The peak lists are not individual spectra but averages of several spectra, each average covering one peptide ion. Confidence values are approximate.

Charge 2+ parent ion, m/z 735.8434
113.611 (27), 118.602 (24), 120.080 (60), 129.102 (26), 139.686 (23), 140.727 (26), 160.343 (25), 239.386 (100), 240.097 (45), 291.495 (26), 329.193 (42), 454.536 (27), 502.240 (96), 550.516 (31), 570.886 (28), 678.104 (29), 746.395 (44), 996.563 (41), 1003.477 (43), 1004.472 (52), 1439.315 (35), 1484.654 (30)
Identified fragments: y9++ = 502.240 | imm. F = 120.080 | y9 iso1 = 1004.472 | b2 = 240.097 | y7 = 746.395 | y9 = 1003.477 | y3 = 329.193
Top hit: Q(-17.03)QLDPC(+57.02)GVFNPGR
Confidence: 0.90
Modified residues: cyclisation to pyroglutamate on Q1 and carbamidomethylation on C6 | Elemental formula: C63H95N19O20S | Order taken from the database: Q1-Q2, L3-D4, P5-C6, G7-N10, P11-R13

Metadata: Organism(s): Escherichia coli. Method used for fragmentation: HCD.